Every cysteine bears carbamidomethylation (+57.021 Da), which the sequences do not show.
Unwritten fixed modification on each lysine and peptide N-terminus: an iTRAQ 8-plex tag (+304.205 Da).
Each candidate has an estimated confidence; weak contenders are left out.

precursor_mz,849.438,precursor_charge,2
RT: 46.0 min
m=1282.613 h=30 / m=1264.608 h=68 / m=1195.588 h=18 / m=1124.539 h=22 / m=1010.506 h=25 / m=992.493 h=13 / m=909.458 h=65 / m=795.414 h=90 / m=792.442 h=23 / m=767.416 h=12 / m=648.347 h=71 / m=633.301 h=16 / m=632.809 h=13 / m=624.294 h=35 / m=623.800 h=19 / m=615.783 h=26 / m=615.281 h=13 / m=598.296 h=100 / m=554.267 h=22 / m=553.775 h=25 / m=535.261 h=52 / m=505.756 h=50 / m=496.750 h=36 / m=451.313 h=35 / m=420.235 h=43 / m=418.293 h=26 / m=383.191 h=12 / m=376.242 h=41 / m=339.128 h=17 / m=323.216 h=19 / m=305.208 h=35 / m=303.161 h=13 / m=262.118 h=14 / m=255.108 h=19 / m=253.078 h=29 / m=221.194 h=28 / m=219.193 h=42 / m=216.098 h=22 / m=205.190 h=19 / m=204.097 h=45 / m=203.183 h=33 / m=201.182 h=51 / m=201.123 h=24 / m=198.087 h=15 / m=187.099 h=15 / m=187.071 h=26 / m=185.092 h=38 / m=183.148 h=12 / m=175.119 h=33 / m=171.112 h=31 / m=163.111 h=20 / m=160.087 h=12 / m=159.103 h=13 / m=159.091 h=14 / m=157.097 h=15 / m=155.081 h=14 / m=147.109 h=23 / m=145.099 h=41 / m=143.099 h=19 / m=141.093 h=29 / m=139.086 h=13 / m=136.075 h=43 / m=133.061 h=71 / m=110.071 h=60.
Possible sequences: {"DDLFNTNASIVAN": "99%"}
Modified residues: only the fixed ones
Calculated mass: 1696.8575 Da
Bonds covered: 12 of 12
From protein: Malate dehydrogenase (C7M84_009706, A0A423T5Y1)
Position in protein: 115-127
Peaks accounted for: 133.061: y1, 187.071: y2-NH3, 204.097: y2, 303.161: y3, 420.235: b1, 535.261: b2, 648.347: b3, 767.416: a4, 795.414: b4, 909.458: b5, 992.493: b6-H2O, 1010.506: b6, 1124.539: b7, 1195.588: b8, 1264.608: b9-H2O, 1282.613: b9

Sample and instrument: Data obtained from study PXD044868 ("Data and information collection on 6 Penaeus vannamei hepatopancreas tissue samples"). Sample origin: Penaeus vannamei. Sample details: material: hepatopancreas; treatment: white spot syndrome virus infection; time: 12 h post infection. For digestion, trypsin was used. Measured on Q Exactive HF.